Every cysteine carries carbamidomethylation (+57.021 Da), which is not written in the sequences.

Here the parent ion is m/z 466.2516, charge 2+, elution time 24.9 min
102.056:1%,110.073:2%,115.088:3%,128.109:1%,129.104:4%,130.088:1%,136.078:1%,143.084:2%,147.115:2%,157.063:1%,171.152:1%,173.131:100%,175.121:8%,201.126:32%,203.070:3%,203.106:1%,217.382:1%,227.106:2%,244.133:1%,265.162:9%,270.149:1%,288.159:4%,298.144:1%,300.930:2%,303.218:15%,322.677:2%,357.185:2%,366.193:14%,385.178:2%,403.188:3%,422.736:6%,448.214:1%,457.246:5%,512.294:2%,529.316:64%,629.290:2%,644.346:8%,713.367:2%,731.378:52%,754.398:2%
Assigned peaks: immonium E 102.056, a2 173.131, y1 175.121, b2 201.126, SD internal 203.070, PE internal 227.106, y4++ 265.162, b3-H2O 270.149, b3 288.159, y2 303.218, y5++ 322.677, y6-H2O++ 357.185, y6++ 366.193, b4-H2O 385.178, b4 403.188, y7++ 422.736, p-H2O++ 457.246, y4-NH3 512.294, y4 529.316, b6 629.290, y5 644.346, y6-H2O 713.367, y6 731.378
Candidates:
  SLSDPEKR: 0.99
Modifications: none
Chemical formula: C38H66N12O15
Intensity explained: 92%
Observed mass: 930.489 Da

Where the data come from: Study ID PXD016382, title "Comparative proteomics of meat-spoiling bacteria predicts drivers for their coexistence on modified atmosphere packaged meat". The sample: material: bacterial cells; medium: meat simulation medium; time: exponential growth phase. The peptides come from proteins digested with trypsin. Spectra were recorded on Q Exactive HF-X using HCD fragmentation.